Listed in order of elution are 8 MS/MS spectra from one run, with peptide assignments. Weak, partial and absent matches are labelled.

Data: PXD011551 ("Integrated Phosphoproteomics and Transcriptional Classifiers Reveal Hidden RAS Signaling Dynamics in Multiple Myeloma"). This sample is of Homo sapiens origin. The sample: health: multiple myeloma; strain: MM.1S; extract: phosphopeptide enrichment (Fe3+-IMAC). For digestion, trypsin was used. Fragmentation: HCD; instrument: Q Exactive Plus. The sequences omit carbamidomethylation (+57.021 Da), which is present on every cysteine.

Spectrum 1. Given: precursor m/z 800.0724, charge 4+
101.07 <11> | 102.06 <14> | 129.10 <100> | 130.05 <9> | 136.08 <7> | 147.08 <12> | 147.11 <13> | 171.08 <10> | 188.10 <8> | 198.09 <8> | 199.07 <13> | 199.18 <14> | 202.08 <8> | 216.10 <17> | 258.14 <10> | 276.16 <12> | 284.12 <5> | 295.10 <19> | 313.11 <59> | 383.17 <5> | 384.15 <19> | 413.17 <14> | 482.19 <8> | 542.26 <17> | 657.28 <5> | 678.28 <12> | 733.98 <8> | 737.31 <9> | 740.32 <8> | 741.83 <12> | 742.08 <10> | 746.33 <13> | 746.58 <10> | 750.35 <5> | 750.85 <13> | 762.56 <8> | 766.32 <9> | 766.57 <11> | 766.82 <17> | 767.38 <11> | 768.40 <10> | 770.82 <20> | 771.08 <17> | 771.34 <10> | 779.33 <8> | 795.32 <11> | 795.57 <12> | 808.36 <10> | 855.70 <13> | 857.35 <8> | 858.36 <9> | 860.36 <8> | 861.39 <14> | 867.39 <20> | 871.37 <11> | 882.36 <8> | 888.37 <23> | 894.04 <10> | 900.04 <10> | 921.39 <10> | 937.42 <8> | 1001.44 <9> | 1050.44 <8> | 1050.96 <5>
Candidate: QSNASS(ph)DVEVEEKETSVSKEDT(ph)DHEEK as its M+1 isotope 15%; alternatively QSNASS(ph)DVEVEEKETSVS(ph)KEDTDHEEK as its M+1 isotope 15%; alternatively QSNASS(ph)DVEVEEKETS(ph)VSKEDTDHEEK as its M+1 isotope 10%; alternatively QSNAS(ph)SDVEVEEKETSVSKEDT(ph)DHEEK as its M+1 isotope 10%
Same sequence; the site is what is uncertain.
Precursor neutral mass: 3196.260 Da (M+1 peak)
Fragment ions (top candidate): y1 +K (147.11); y2 +E (276.16); y4 +HE (542.26); y5 +D (657.28); y15++ (921.39); y17++ +EE (1050.44); b2 +QS (216.10); b15++ (857.35); y1-H2O (129.10); y2-H2O (258.14); y6-H3PO4 (740.32); y17-H3PO4++ (1001.44); b2-H2O (198.09); b2-NH3 (199.07); b3-NH3 (313.11); b4-H2O (383.17); b4-NH3 (384.15); b8-H3PO4 (771.34); b15-H3PO4++ (808.36); a1 (101.07); a2 (188.10); p-H2O++++ (795.32); p-NH3++++ (795.57); E immonium (102.06)

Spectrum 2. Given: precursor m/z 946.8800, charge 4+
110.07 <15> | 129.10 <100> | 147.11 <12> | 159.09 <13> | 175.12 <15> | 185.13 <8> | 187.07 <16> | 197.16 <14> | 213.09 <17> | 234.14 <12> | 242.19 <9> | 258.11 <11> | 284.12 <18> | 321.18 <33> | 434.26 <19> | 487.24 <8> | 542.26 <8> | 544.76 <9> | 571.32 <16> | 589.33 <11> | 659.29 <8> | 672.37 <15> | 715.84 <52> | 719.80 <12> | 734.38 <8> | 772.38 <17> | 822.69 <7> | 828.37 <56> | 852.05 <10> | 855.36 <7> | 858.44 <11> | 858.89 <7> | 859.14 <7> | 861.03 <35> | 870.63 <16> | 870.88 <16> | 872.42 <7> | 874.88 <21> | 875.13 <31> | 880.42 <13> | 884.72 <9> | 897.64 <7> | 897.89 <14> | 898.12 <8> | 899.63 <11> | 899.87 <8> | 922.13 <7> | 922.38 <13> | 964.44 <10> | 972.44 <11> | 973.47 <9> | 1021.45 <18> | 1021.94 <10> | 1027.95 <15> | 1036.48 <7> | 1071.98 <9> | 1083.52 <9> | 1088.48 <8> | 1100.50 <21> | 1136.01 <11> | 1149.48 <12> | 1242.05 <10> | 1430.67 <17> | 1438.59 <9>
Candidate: KIALESEGRPEEQM(ox)ES(ph)DNCS(ph)GGDDDWTHLSSK as its M+1 isotope 80%
Precursor neutral mass: 3783.491 Da (M+1 peak)
Fragment ions: y1 +K (147.11); y2 +S (234.14); y3 +S (321.18); y4 +L (434.26); y5 +H (571.32); y6 +T (672.37); y7 +W (858.44); y8 +D (973.47); y8++ (487.24); y9++ +D (544.76); y12++ +GGD (659.29); b2 +KI (242.19); b13++ (734.38); b15++ +M(ox)E (872.42); y1-H2O (129.10); b17-H3PO4++ (964.44); b18-H3PO4++ (1021.45); p-H3PO4++++ (922.13); H immonium (110.07); W immonium (159.09); p-H3PO4++++ M+1 (922.38)

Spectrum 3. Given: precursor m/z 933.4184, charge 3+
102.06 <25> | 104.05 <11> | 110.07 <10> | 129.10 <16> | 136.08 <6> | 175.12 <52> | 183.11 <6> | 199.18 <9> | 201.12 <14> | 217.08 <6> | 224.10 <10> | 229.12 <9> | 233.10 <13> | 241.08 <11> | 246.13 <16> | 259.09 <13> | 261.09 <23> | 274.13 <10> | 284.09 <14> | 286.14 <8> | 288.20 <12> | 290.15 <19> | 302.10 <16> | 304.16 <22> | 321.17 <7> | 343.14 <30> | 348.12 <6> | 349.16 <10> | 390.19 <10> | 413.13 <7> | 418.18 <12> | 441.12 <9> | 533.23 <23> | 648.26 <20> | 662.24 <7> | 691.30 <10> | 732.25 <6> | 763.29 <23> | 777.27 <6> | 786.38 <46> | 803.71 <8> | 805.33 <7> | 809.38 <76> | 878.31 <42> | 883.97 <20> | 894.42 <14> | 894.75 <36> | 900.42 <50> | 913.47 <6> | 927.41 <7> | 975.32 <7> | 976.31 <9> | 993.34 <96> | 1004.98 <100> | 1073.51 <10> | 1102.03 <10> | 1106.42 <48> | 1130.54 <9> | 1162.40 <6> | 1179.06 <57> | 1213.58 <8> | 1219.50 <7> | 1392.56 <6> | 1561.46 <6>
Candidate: CLS(ph)PGGHPTYRPAYLLENEEEER as its M+1 isotope 90%
Modifications: phosphorylation on S3
Protein: FAD synthase (FLAD1, Q8NFF5)
Precursor neutral mass: 2797.233 Da (M+1 peak)
Residues the ladder does not order: C1-L2, P8-E17, N18-E21
Fragment ions: y1 +R (175.12); y2 +E (304.16); y6 (805.33); y16++ (1004.98); y17++ +H (1073.51); y18++ +G (1102.03); y19++ +G (1130.54); y20++ +P (1179.06); y20+++ (786.38); b2 +CL (274.13); b3 +S(ph) (441.12); y21-H3PO4++ (1213.58); b3-H3PO4 (343.14); a2 (246.13); a3 (413.13); p-H3PO4+++ (900.42); p-NH3+++ (927.41); internal PGGH (349.16); E immonium (102.06); H immonium (110.07); Y immonium (136.08)

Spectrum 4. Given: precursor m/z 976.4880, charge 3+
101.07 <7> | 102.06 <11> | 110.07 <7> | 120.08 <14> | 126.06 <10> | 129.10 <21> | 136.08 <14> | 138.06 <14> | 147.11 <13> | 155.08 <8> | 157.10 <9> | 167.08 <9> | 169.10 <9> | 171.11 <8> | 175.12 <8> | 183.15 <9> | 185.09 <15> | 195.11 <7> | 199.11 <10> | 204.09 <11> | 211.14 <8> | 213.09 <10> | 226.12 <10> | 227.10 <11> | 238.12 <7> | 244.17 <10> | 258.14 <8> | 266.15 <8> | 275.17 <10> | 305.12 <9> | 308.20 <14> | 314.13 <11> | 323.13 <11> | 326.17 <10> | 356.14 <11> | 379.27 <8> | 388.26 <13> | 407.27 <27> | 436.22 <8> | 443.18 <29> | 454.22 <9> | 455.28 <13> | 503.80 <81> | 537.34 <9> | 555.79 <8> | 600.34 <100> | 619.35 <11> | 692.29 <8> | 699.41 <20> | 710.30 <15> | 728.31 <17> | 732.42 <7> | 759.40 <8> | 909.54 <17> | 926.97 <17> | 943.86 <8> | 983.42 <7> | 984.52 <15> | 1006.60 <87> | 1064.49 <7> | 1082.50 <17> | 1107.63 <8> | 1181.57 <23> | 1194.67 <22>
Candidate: SPEEPSTPGTVVSS(ph)PSISTPPIVPDIQK as its M+1 isotope 65%; alternatively SPEEPSTPGTVVSSPS(ph)ISTPPIVPDIQK as its M+1 isotope 20%; alternatively SPEEPSTPGTVVS(ph)SPSISTPPIVPDIQK as its M+1 isotope 10%
Same sequence; the site is what is uncertain.
Protein: Pre-mRNA cleavage complex 2 protein Pcf11 (PCF11, O94913)
Precursor neutral mass: 2926.442 Da (M+1 peak)
Fragment ions (top candidate): y1 +K (147.11); y2 +Q (275.17); y3 +I (388.26); y5 +PD (600.34); y6 +V (699.41); y8 +PI (909.54); y8++ (455.28); y9 +P (1006.60); y9++ (503.80); y10 +T (1107.63); y11 +S (1194.67); b2 +SP (185.09); b3 +E (314.13); b4 +E (443.18); b7 +PST (728.31); b10 +PGT (983.42); b11 +V (1082.50); b12 +V (1181.57); y1-H2O (129.10); y2-NH3 (258.14); b2-H2O (167.08); b7-H2O (710.30); b11-H2O (1064.49); a2 (157.10); internal PG (155.08); internal TP-CO (171.11); internal PI-CO (183.15); internal PP (195.11); internal TP (199.11); internal PI (211.14); internal PD (213.09); internal PE (227.10); internal PPI (308.20); internal PDI (326.17); internal PEE (356.14); internal PPIV (407.27); internal PPIVPD (619.35); Q immonium (101.07); E immonium (102.06)

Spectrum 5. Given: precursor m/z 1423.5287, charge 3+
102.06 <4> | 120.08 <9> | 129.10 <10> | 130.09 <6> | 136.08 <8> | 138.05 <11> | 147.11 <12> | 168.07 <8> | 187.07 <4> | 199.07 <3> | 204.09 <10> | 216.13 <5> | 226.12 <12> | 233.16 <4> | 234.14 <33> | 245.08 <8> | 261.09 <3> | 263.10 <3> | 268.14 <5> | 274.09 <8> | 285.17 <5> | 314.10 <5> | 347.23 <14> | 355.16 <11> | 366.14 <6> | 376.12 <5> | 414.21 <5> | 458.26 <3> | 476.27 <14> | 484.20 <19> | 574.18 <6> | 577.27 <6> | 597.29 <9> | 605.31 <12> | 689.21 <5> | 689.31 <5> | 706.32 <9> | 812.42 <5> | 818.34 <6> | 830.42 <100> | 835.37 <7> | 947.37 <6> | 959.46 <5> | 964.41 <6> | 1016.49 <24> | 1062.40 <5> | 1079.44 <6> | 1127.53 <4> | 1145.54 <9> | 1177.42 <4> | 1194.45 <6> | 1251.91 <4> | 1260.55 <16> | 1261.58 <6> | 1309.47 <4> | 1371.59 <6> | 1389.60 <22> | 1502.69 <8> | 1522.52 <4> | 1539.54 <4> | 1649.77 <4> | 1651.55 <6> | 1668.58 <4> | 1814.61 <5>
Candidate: QREYEEEDDDDDEYDS(ph)EMEDFIEDEGEPQEEISK as its M+2 isotope 95%; alternatively QREYEEEDDDDDEY(ph)DSEMEDFIEDEGEPQEEISK as its M+2 isotope 5%
Same sequence; the site is what is uncertain.
Modifications: phosphorylation on S16
Protein: Protein SPT2 homolog (SPTY2D1, Q68D10)
Precursor neutral mass: 4267.564 Da (M+2 peak)
Residues the ladder does not order: Q1-R2, Y14-D20, G26-E27, P28-Q29
Fragment ions (top candidate): y1 +K (147.11); y2 +S (234.14); y3 +I (347.23); y4 +E (476.27); y5 +E (605.31); y7 +PQ (830.42); y9 +GE (1016.49); y10 +E (1145.54); y11 +D (1260.55); y12 +E (1389.60); y13 +I (1502.69); y14 +F (1649.77); b2 +QR (285.17); b3 +E (414.21); b4 +Y (577.27); b5 +E (706.32); b6 +E (835.37); b7 +E (964.41); b8 +D (1079.44); b9 +D (1194.45); b12 +DDD (1539.54); b13 +E (1668.58); y1-H2O (129.10); y1-NH3 (130.09); y2-H2O (216.13); y4-H2O (458.26); y7-H2O (812.42); y10-H2O (1127.53); y12-H2O (1371.59); b2-NH3 (268.14); b6-NH3 (818.34); b7-NH3 (947.37); b8-NH3 (1062.40); b9-NH3 (1177.42); b12-NH3 (1522.52); b13-NH3 (1651.55); b14-NH3 (1814.61); internal EG (187.07); internal PQ (226.12); internal ED (245.08); internal EM (261.09); internal DF (263.10); internal EPQ (355.16); internal MED (376.12); internal EPQE (484.20); internal PQEEI (597.29); E immonium (102.06); F immonium (120.08); Y immonium (136.08)

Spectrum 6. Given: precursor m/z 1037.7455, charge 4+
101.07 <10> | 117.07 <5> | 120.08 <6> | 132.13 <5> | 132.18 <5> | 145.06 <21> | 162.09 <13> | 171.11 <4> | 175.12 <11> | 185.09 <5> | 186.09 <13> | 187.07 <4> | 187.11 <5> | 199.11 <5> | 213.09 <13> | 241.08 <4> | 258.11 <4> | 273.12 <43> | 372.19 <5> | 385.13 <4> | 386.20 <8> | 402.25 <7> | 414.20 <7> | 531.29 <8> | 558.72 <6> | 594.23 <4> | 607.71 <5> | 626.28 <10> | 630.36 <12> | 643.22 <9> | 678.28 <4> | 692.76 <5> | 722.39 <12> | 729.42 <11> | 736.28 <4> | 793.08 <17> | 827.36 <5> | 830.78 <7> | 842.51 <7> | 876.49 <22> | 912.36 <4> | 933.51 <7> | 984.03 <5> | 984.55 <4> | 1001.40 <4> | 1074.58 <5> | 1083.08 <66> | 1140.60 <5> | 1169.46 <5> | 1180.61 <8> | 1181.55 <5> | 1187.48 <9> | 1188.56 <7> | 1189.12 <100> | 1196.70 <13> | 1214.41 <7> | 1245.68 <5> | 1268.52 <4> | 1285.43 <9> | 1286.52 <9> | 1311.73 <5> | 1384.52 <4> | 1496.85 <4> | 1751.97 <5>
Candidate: EEGS(ph)LSDTEADAVSGQLPDPTTNPSAGKDGPSLLVVEQVR as its M+2 isotope 45%; alternatively EEGSLS(ph)DTEADAVSGQLPDPTTNPSAGKDGPSLLVVEQVR as its M+2 isotope 35%; alternatively EEGSLSDT(ph)EADAVSGQLPDPTTNPSAGKDGPSLLVVEQVR as its M+2 isotope 15%
Same sequence; the site is what is uncertain.
Protein: Leucine-rich repeat-containing protein 47 (LRRC47, Q8N1G4)
Precursor neutral mass: 4146.953 Da (M+2 peak)
Fragment ions (top candidate): y1 +R (175.12); y3 +QV (402.25); y4 +E (531.29); y5 +V (630.36); y6 +V (729.42); y7 +L (842.51); y11 (1196.70); y12 +D (1311.73); y14 +GK (1496.85); y17 +PSA (1751.97); y17++ (876.49); y18++ +N (933.51); y19++ +T (984.03); y21++ +PT (1083.08); y21+++ (722.39); y22++ +D (1140.60); y23++ +P (1189.12); y23+++ (793.08); y24+++ +L (830.78); b11 (1214.41); b13 +AV (1384.52); y21-NH3++ (1074.58); y23-NH3++ (1180.61); b2-H2O (241.08); b4-H3PO4 (385.13); b10-H3PO4 (1001.40); b12-H3PO4 (1187.48); internal SG-CO (117.07); internal SG (145.06); internal AV (171.11); internal PS (185.09); internal GQ (186.09); internal EG (187.07); internal VS (187.11); internal PT (199.11); internal PD (213.09); internal EQ (258.11); internal SGQ (273.12); internal VSGQ (372.19); internal SGQL (386.20); internal PTTN (414.20); internal PDPTTN (626.28); Q immonium (101.07)

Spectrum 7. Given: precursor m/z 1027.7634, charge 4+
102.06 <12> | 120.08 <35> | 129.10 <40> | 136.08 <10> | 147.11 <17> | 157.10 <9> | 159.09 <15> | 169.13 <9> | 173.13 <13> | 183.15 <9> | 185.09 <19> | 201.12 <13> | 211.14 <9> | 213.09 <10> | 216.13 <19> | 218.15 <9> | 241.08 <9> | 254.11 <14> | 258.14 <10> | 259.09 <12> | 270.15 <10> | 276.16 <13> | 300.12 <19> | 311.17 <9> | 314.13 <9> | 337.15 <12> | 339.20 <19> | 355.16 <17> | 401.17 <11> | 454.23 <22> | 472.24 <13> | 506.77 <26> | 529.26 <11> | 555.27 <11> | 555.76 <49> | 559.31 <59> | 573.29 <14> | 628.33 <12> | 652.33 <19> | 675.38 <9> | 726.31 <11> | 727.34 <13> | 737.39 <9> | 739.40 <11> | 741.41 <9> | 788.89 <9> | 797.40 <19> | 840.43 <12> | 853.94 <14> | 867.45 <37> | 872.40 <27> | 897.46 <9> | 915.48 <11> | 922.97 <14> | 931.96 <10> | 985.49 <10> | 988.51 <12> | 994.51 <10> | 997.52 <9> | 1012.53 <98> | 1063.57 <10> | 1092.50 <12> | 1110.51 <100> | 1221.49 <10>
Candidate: SKPSEPIQPVNTWEISSLPSSTVTSETLPSSLS(ph)PSVEK as its M+2 isotope 90%
Modifications: phosphorylation on S33
Protein: Disks large homolog 1 (DLG1, Q12959)
Precursor neutral mass: 4107.024 Da (M+2 peak)
Residues the ladder does not order: S1-K2, S4-E5, P6-I7, P9-V10, N11-E14, S17-L18, P19-S25, E26-L28, P29-L32, P34-V36
Fragment ions: y1 +K (147.11); y2 +E (276.16); y5 +PSV (559.31); y6 +S(ph) (726.31); y10 (1110.51); y10++ (555.76); y13++ +ETL (727.34); b2 +SK (216.13); b3++ +P (157.10); b5 +SE (529.26); b7 +PI (739.40); b8 +Q (867.45); b10 +PV (1063.57); b14++ (797.40); b15++ +I (853.94); b16++ +S (897.46); b18++ +SL (997.52); y1-H2O (129.10); y2-H2O (258.14); y6-H3PO4 (628.33); y7-H3PO4 (741.41); y9-H3PO4 (915.48); y10-H3PO4 (1012.53); y10-H2O (1092.50); y10-H3PO4++ (506.77); b14-NH3++ (788.89); b17-H2O++ (931.96); b18-H2O++ (988.51); internal IS-CO (173.13); internal PI-CO (183.15); internal PS (185.09); internal IS (201.12); internal PI (211.14); internal PVN (311.17); internal PSE (314.13); internal PIQ (339.20); internal PSSTV (472.24); internal PSSTVT (573.29); internal PSEPIQ (652.33); E immonium (102.06); W immonium (159.09)

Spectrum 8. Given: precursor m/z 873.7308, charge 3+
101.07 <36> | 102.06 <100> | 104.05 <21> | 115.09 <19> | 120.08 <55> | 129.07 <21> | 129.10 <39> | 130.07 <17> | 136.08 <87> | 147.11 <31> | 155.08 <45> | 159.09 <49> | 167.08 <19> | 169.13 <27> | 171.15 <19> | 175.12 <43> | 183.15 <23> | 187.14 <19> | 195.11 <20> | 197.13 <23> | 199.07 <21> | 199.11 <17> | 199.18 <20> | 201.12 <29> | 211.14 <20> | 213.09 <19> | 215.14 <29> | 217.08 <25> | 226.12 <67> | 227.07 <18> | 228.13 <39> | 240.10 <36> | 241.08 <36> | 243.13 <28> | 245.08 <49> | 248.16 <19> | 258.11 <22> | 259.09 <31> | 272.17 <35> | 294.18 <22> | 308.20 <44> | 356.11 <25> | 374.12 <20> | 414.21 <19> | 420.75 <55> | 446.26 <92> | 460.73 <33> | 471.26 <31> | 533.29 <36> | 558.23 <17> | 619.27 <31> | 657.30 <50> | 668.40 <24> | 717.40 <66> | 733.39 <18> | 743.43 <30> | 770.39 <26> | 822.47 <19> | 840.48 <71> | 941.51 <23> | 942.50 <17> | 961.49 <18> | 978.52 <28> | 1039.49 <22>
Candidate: T(ph)PS(ph)PLVLEGTIEQSS(ph)PPLSPTTK 45%; alternatively T(ph)PS(ph)PLVLEGTIEQS(ph)SPPLSPTTK 20%; alternatively TPS(ph)PLVLEGTIEQS(ph)S(ph)PPLSPTTK 15%
Same sequence; the site is what is uncertain.
Precursor neutral mass: 2618.171 Da
Fragment ions (top candidate): y1 +K (147.11); y2 +T (248.16); y4 +PT (446.26); y5 +S (533.29); y7 +PL (743.43); y8 +P (840.48); y8++ (420.75); y1-H2O (129.10); y8-H2O (822.47); b5-H3PO4 (558.23); b6-H3PO4 (657.30); b7-H3PO4 (770.39); internal PPL (308.20); Q immonium (101.07); E immonium (102.06)